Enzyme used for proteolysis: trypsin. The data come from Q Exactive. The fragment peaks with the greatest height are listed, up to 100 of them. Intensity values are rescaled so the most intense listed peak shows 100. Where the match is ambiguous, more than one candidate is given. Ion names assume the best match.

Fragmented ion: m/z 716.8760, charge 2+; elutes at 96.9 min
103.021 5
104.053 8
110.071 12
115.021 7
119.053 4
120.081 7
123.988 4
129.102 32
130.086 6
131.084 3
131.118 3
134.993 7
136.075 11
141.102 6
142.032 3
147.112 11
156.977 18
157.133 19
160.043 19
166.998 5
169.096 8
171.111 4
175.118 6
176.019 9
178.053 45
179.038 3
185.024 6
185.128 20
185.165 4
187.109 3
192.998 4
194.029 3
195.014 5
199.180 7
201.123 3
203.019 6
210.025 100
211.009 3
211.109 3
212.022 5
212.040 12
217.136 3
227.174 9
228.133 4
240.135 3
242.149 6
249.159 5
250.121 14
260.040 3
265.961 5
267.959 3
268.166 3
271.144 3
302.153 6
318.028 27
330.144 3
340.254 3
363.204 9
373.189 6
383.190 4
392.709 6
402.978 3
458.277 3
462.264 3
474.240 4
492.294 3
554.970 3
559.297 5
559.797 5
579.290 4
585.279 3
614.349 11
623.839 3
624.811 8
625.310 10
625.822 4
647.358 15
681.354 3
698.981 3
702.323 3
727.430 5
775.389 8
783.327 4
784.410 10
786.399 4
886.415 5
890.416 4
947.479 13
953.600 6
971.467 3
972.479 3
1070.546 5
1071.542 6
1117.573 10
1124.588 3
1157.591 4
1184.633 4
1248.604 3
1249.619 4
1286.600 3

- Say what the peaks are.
  147.112 y(1), 250.121 y(2), 363.204 y(3), 647.358 y(6), 784.410 y(7), 392.709 y(7)++, 947.479 y(8), 474.240 y(8)++, 1117.573 y(10), 559.297 y(10)++, 1248.604 y(11), 624.811 y(11)++, 681.354 y(12)++, 185.128 b(2), 373.189 b(4), 786.399 b(7), 971.467 b(9), 1070.546 b(10), 129.102 y(1)-H2O, 130.086 y(1)-NH3, 157.133 a(2), 302.153 LMG internal, 104.053 imm(M), 110.071 imm(H), 136.075 imm(Y), 559.797 y(10)++ isotope, 625.310 y(11)++ isotope, 972.479 b(9) isotope, 1071.542 b(10) isotope

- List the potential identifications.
  ALMGLYHGQVLCK, 99%

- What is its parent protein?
  Trifunctional enzyme subunit alpha, mitochondrial (HADHA, P40939, Homo sapiens), residues 338 to 350.

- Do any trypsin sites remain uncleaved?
  There are none.

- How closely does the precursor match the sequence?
  Referenced to the computed m/z of 716.8756, the error is +0.5 ppm.